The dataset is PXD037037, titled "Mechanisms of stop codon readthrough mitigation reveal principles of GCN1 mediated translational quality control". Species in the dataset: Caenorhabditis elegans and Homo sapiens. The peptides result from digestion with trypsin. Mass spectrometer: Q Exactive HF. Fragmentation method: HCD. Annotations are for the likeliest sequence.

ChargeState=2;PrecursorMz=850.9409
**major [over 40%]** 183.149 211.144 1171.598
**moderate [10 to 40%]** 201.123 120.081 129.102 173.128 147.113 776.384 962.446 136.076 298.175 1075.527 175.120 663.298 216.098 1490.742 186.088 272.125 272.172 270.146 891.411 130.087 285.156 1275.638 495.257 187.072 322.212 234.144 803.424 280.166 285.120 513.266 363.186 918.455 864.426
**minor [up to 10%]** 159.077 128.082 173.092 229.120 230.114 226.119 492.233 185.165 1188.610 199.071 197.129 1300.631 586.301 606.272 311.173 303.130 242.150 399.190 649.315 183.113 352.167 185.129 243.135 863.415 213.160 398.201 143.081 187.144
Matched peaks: 147.11: y1 +K, 234.14: y2 +S, 363.19: y3 +E, 492.23: y4 +E, 606.27: y5 +N, 663.30: y6 +G, 776.38: y7 +L, 891.41: y8 +D, 962.45: y9 +A, 1075.53: y10 +L, 1188.61: y11 +L, 1275.64: y12 +S, 1490.74: y14 +SQ, 211.14: b2 +PI, 298.18: b3 +S, 513.27: b5 +QS, 129.10: y1-H2O, 130.09: y1-NH3, 1171.60: y11-NH3, 586.30: y11-NH3(2+), 280.17: b3-H2O, 495.26: b5-H2O, 183.15: a2, 159.08: internal AD-CO, 173.13: internal IS-CO, 183.11: internal IS-H2O, 185.13: internal LA, 187.07: internal AD, 201.12: internal IS, 216.10: internal SQ, 229.12: internal DL, 285.12: internal SQS-H2O, 285.16: internal LGN, 303.13: internal SQS
Match: PISQSLLADLGNEESK (confidence 99%)
Modified residues: none
Chemical formula: C72H121N19O28
Calculated monoisotopic mass: 1699.8628 Da
Precursor mass error: +2.6 ppm
Bond coverage: 14 of 15
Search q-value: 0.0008
From protein: Myosin motor domain-containing protein (hum-4, Q20456)